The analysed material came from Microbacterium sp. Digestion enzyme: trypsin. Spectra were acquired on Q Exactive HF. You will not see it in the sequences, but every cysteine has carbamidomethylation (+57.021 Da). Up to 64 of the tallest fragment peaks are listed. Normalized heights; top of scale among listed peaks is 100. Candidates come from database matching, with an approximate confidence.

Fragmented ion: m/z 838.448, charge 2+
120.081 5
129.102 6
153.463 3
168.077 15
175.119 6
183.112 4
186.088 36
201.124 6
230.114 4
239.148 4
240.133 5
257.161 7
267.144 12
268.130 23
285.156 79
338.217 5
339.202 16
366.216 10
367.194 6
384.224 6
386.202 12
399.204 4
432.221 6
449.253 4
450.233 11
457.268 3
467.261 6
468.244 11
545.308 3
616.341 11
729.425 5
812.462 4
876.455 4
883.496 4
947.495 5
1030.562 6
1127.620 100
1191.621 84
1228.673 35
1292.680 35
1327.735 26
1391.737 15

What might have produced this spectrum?
1. QGVVTPFAM[+15.9949]IALQER - 0.99

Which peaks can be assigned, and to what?
175.119 = y1; 432.221 = y3; 545.308 = y4; 616.341 = y5; 729.425 = y6; 876.455 = y7; 947.495 = y8; 1191.621 = y10; 1292.680 = y11; 1391.737 = y12; 186.088 = b2; 285.156 = b3; 384.224 = b4; 812.462 = y7-CH4SO; 883.496 = y8-CH4SO; 1127.620 = y10-CH4SO; 1228.673 = y11-CH4SO; 1327.735 = y12-CH4SO; 168.077 = b2-H2O; 267.144 = b3-H2O; 268.130 = b3-NH3; 366.216 = b4-H2O; 367.194 = b4-NH3; 467.261 = b5-H2O; 468.244 = b5-NH3; 257.161 = a3; 183.112 = internal VT-H2O; 201.124 = internal VT; 120.081 = Imm-F

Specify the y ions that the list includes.
y1, y3, y4, y5, y6, y7, y8, y10, y11 and y12.

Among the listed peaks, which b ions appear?
b2, b3 and b4.

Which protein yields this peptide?
Translational GTPase TypA (typA, A0ACD4B2Q7, Microbacterium maritypicum), residues 519 to 533.

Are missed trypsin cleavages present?
No, none.